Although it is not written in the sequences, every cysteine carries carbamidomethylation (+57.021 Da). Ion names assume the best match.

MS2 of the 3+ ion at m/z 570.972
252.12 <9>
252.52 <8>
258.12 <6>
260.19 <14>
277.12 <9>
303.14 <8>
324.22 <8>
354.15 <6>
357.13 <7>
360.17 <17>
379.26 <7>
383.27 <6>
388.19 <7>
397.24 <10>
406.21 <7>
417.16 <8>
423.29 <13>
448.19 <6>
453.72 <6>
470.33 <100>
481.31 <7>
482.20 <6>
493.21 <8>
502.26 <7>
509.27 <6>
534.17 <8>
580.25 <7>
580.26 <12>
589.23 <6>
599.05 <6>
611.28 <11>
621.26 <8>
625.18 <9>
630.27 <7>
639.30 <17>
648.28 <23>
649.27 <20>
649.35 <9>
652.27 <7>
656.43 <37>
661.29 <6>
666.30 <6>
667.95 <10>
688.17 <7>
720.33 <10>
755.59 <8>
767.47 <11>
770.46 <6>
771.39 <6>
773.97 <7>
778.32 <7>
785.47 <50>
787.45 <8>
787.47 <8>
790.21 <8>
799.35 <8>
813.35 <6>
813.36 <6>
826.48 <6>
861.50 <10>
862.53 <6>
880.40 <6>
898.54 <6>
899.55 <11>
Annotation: {"y4": 470.33, "y7": 785.47, "y6": 656.43, "b5-H2O": 648.28, "y2": 260.19, "int. VPLL": 423.29, "int. SVPL": 397.24, "int. PLL": 324.22, "b2": 303.14, "b6": 813.35}
Top candidate: K(carb)MFESFIESVPLLK, fairly confident, 90%
Molecular formula: C80H127N17O22S
Explained intensity: 38%
Bond coverage: 6 of 13
Order not fixed by the main ion series: K1-M2, F3-F6, S9-V10, P11-L12, L13-K14

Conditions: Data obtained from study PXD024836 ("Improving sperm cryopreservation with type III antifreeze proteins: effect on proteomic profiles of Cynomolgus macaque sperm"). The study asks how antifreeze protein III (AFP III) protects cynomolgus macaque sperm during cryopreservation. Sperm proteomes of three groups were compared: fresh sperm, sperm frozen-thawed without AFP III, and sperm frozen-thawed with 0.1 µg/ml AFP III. Recorded for this sample: organism: Macaca fascicularis; material: sperm. Digested with trypsin. Run on timsTOF Pro.